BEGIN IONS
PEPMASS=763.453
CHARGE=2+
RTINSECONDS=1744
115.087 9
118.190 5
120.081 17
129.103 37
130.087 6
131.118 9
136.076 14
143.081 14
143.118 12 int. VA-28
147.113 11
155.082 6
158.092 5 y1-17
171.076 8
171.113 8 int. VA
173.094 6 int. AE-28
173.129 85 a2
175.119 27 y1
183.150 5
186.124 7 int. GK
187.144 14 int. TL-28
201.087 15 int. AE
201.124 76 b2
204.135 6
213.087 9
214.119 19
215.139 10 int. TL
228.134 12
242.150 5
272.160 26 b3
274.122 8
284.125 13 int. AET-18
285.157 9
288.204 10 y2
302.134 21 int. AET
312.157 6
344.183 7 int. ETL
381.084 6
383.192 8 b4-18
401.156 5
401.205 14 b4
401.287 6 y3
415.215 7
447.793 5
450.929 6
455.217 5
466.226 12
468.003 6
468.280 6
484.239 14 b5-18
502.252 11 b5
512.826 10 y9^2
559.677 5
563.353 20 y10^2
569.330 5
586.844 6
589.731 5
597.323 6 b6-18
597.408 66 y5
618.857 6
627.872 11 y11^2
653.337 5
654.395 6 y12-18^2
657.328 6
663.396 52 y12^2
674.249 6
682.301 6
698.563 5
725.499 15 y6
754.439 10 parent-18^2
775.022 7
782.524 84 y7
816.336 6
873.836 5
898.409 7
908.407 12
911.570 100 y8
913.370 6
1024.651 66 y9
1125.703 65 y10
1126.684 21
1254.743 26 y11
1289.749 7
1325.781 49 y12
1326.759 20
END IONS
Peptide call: TVAETLEGKPVIIR, probability 99%
PTMs: none; Elemental formula: C68H120N18O21; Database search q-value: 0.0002; From protein: Phosphoenolpyruvate-protein phosphotransferase (ptsP, B0MJA7); Location: 317-330; Protein's organism: Anaerostipes caccae; Observed mass: 1524.891 Da

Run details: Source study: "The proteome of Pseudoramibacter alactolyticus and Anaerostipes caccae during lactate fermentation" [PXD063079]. Species listed for the study: Anaerostipes caccae and Pseudoramibacter alactolyticus. The protease used was trypsin. MS2 spectra: HCD, acquired on Q Exactive.